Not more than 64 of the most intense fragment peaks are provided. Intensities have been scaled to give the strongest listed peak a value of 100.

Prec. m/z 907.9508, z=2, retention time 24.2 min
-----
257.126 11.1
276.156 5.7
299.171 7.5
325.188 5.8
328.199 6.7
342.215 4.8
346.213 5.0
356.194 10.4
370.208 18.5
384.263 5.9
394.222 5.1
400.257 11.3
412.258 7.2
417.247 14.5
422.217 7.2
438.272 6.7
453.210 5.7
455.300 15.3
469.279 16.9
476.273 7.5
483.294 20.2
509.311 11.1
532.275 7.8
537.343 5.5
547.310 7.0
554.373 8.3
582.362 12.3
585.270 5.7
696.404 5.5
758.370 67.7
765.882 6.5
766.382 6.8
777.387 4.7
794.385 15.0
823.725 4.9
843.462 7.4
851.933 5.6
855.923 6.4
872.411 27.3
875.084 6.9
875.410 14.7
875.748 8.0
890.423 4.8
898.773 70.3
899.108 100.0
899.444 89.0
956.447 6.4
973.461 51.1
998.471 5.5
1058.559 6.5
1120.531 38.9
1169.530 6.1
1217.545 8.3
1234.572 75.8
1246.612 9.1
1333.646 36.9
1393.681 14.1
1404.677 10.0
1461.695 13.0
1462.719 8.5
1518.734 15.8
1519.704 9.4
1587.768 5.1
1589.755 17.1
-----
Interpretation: NIGHFDNEIEVASLEK, fairly confident
Modified residues: none; Chemical formula: C79H123N21O28; Calculated mass: 1813.8846 Da; Precursor error: +1.3 ppm; Backbone bonds with an ion: 8 of 15; Organism: Myxococcus xanthus; Peptide ends: one end was not made by the enzyme; Order not shown by the fragments: N1-I2, D6-E10, S13-L14, E15-K16
Assignments:
y2 +EK: 276.156
y4 +SL: 476.273
y5 +A: 547.310
y11: 1246.612
y12 +F: 1393.681
y13++ +H: 765.882
y14 +G: 1587.768
y14++: 794.385
b4: 422.217
b10: 1169.530
b10++: 585.270
a4: 394.222
p-NH3++: 899.444
y13++ iso1: 766.382

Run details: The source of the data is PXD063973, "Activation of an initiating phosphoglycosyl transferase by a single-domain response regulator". Organism: Myxococcus xanthus DK 1622. Sample details: strain: DK1622 background; material: cells. Protease: trypsin. Which instrument and fragmentation? Orbitrap Exploris 480 and HCD.